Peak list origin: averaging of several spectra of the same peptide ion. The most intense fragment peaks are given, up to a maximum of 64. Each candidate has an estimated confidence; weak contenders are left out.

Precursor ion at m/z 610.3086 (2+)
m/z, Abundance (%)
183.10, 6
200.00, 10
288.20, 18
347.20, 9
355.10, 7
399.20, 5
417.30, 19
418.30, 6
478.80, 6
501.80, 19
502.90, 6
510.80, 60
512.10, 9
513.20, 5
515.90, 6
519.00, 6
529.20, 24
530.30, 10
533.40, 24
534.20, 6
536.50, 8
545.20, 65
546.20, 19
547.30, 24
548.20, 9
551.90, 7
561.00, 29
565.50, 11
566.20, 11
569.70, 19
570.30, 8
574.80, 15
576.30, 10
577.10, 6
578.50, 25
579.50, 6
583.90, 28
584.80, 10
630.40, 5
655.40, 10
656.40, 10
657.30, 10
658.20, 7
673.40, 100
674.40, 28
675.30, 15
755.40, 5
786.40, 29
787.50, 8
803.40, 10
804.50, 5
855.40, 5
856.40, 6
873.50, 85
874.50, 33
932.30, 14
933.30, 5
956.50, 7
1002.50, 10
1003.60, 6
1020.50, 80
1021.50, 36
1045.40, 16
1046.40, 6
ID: AQM[Oxidation]SLQQELR
ID confidence: 99%
Mods: oxidation on M3
Cleavages seen: 9 of 9
Source protein: Isoaspartyl peptidase (iaaA, P37595)
Protein's organism: Escherichia coli
Fragment assignments: y2 288.20; y3 417.30; y4 545.20; y5 673.40; y6 786.40; y7 873.50; y8 1020.50; y8 2+ 510.80; y9 2+ 574.80; b2 200.00; b3 347.20; b5 547.30; b7 803.40; b8 932.30; b9 1045.40; y3-H2O 399.20; y7-H2O 855.40; y7-NH3 856.40; y8-H2O 1002.50; b2-NH3 183.10; b5-H2O 529.20; y3 isotope 418.30; b5-H2O isotope 530.30; y4 isotope 546.20; b5 isotope 548.20; y5 isotope 674.40; y6 isotope 787.50; b7 isotope 804.50; y7 isotope 874.50; b8 isotope 933.30; y8-H2O isotope 1003.60; y8 isotope 1021.50; b9 isotope 1046.40

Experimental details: The sample derives from Escherichia coli. Fragmentation used: CID. Fragment m/z values are accurate only to about 0.5.